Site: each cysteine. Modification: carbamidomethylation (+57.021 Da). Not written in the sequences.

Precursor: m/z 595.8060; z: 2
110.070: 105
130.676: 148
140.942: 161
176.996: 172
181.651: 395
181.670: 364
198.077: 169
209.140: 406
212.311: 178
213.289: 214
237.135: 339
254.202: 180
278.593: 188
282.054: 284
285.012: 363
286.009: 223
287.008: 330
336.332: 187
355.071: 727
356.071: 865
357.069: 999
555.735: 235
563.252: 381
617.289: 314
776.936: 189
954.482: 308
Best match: HVAANHDGTIR
Certainty: uncertain, 60%
Alternatives: none of these, uncertain, 40%
Observed mass: 1189.597 Da
Identified fragments:
110.070	imm(H)
209.140	a2
237.135	b2
954.482	y9

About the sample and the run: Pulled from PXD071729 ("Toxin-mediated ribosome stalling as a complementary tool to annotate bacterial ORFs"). The analysed material came from Mycobacterium tuberculosis H37Rv. Cleavage enzyme: trypsin. MS instrument: Orbitrap Eclipse.